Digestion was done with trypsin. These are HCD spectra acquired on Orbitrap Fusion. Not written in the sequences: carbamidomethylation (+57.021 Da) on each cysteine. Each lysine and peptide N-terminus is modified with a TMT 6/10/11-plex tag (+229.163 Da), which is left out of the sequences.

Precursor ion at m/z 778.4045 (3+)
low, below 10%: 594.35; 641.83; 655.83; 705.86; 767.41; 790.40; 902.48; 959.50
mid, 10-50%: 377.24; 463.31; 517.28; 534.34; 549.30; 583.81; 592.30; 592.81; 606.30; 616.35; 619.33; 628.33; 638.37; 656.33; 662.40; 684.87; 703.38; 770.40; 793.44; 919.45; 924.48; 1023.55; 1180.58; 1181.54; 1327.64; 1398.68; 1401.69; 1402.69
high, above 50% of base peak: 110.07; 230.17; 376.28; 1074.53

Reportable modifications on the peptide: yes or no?
No, none.

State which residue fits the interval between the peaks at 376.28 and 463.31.
It works out to 87.03, which fits serine (S) (residue mass 87.03).

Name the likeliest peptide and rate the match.
DATVSQAGDHVVMMGAASK, probability 0.99

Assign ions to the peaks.
376.28 = y1; 463.31 = y2; 534.34 = y3; 662.40 = y5; 793.44 = y6; 924.48 = y7; 1023.55 = y8; 517.28 = b3; 616.35 = b4; 703.38 = b5; 902.48 = b7; 959.50 = b8; 1074.53 = b9; 606.30 = b10^2; 655.83 = b11^2; 110.07 = Imm-H; 230.17 = whole tag; 656.33 = b11^2 iso1

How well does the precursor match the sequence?
The expected m/z is 778.4046, making the error -0.2 ppm.

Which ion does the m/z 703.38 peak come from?
For m/z 703.38, the assignment is b5: the first 5 residues (DATVS), charge 1+.

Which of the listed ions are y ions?
y1, y2, y3, y5, y6, y7 and y8.

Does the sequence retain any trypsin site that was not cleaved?
Count: 0.